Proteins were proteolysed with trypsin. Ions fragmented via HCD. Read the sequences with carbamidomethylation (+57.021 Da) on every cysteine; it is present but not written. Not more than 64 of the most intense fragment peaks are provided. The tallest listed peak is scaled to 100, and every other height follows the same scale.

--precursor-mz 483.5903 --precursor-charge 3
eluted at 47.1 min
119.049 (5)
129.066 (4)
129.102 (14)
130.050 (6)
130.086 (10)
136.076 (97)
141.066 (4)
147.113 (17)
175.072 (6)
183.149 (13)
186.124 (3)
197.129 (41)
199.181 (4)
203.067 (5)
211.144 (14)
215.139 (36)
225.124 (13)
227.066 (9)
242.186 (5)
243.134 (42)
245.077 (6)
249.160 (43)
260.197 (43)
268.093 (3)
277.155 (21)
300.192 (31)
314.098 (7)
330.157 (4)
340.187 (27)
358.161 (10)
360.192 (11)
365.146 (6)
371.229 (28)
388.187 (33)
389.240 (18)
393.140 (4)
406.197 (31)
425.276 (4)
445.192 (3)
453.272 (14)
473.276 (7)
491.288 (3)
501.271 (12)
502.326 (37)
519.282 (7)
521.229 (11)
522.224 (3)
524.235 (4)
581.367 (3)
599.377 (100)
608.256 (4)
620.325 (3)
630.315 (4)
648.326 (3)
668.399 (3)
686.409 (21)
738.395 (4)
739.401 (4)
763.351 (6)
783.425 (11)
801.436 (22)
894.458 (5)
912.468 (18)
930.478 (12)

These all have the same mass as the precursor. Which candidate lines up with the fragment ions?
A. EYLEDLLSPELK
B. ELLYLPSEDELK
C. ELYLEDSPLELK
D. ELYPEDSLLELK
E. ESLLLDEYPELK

C, i.e. ELYLEDSPLELK. b and y ions with a match: 6 for A, 6 for B, 14 for C, 6 for D and 3 for E.

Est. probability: 99%
Matched peaks:
ion	m/z
y_1+	147.113
y_2+	260.197
y_3+	389.240
y_4+	502.326
y_5+	599.377
y_5++	300.192
y_6+	686.409
y_7+	801.436
y_8+	930.478
b_2+	243.134
b_3+	406.197
b_4+	519.282
b_5+	648.326
b_6+	763.351
y_1-H2O+	129.102
y_1-NH3+	130.086
y_2-H2O+	242.186
y_3-H2O+	371.229
y_5-H2O+	581.367
y_6-H2O+	668.399
y_7-H2O+	783.425
y_8-H2O+	912.468
b_2-H2O+	225.124
b_3-H2O+	388.187
b_4-H2O+	501.271
b_5-H2O+	630.315
a_2+	215.139
a_4+	491.288
a_5+	620.325
internal DS-CO	175.072
internal PL-CO	183.149
internal DS	203.067
internal PL	211.144
internal ED-H2O	227.066
internal ED	245.077
internal LY-CO	249.160
internal LY	277.155
internal PLE	340.187
internal LED	358.161
internal LEDS	445.192
internal PLEL	453.272
Imm-Y	136.076